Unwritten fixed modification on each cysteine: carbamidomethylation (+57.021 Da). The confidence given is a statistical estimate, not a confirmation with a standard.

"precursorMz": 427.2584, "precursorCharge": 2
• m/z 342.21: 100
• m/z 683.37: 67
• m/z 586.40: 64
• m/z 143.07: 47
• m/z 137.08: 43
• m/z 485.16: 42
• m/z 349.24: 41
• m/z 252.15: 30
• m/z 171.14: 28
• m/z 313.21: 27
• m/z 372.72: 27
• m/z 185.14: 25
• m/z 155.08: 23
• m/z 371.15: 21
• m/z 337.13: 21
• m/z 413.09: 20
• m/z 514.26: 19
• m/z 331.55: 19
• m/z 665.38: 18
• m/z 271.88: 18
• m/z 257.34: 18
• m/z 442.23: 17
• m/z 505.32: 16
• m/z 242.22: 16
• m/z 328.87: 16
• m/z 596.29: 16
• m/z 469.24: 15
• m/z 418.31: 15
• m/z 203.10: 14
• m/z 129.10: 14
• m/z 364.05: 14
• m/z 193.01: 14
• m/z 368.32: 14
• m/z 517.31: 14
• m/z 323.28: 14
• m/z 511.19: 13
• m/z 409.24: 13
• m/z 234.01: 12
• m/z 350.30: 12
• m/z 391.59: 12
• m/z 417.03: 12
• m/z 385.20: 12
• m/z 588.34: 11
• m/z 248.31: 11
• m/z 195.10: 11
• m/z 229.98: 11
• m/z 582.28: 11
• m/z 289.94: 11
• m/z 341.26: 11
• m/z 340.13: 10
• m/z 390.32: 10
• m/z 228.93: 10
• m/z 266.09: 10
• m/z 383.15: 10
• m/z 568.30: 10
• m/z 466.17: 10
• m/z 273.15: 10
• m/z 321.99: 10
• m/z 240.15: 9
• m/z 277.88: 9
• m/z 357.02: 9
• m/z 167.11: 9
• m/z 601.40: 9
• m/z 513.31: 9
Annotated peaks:
155.08,y1
252.15,y2
349.24,y3
517.31,y5
588.34,y6
266.09,b2
337.13,b3
505.32,b5
137.08,y1-18
418.31,precursor-18^2
350.30,y3 isotope
Leading candidate: K(+8.01)EAPAPPK(+8.01), moderate
Observed mass: 852.502 Da

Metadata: The biological material was derived from Homo sapiens. The protein sample was treated with trypsin for digestion. Fragmentation was carried out by HCD, with Orbitrap Ascend as the instrument. MS2 resolution: low (0.5 m/z tolerance).